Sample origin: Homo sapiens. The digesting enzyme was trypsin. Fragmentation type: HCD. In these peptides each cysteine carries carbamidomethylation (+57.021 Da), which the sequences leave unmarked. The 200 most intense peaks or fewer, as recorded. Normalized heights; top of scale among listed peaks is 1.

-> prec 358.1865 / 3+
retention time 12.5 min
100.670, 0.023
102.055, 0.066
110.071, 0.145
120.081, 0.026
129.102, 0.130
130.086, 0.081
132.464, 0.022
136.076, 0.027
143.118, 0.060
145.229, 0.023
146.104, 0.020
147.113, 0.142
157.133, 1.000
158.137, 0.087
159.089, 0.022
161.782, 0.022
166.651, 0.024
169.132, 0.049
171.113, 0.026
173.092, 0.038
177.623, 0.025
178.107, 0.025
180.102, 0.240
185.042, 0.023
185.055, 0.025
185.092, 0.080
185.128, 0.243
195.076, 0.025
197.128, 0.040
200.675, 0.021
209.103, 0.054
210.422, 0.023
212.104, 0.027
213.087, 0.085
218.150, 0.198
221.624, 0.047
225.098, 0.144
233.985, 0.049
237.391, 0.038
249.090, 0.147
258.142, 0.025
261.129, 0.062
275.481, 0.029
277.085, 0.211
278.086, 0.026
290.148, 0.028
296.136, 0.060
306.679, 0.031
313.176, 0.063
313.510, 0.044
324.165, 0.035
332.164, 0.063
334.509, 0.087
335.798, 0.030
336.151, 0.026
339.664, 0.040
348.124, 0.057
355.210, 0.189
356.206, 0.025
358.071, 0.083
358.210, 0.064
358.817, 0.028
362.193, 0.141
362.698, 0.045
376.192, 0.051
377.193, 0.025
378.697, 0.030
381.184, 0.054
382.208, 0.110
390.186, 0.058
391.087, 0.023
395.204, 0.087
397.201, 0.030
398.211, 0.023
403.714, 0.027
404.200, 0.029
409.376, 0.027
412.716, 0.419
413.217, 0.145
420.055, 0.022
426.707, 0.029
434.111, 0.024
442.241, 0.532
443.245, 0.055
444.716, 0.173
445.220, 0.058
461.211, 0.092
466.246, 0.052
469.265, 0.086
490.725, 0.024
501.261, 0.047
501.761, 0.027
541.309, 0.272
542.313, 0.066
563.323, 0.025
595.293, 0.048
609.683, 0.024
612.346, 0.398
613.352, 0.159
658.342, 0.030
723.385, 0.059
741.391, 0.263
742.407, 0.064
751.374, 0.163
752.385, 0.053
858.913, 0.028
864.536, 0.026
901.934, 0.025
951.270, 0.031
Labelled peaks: 147.113 y1 +K, 218.150 y2 +A, 355.210 y3 +H, 178.107 y3 2+, 442.241 y4 +S, 221.624 y4 2+, 541.309 y5 +V, 612.346 y6 +A, 306.679 y6 2+, 741.391 y7 +E, 444.716 y8 2+ +M[+15.9949], 501.261 y9 2+ +L, 334.509 y9 3+, 185.128 b2 +AL, 332.164 b3 +M[+15.9949], 461.211 b4 +E, 129.102 y1-H2O, 130.086 y1-NH3, 723.385 y7-H2O, 362.193 y7-H2O 2+, 412.716 y8-CH4SO 2+, 157.133 a2, 143.118 internal AV-CO, 171.113 internal AV, 209.103 internal HA, 225.098 internal SH, 249.090 internal M[+15.9949]E-CO, 261.129 internal LM[+15.9949], 277.085 internal M[+15.9949]E, 296.136 internal SHA, 324.165 internal VSH, 348.124 internal M[+15.9949]EA, 395.204 internal AVSH, 102.055 immonium E, 110.071 immonium H, 158.137 a2 isotope, 278.086 internal M[+15.9949]E isotope, 362.698 y7-H2O 2+ isotope, 413.217 y8-CH4SO 2+ isotope, 443.245 y4 isotope, 445.220 y8 2+ isotope, 501.761 y9 2+ isotope, 542.313 y5 isotope, 613.352 y6 isotope
Possible identities:
* ALM[+15.9949]EAVSHAK - 0.99
Chemical formula: C45H77N13O15S | Precursor error: -0.6 ppm | Matched intensity: 70% | Bonds covered: 9 of 9 | Source protein: Brefeldin A-inhibited guanine nucleotide-exchange protein 2 (ARFGEF2, Q9Y6D5) | Location: 869-878 | Organism: Homo sapiens | Residues whose order the peaks leave open: none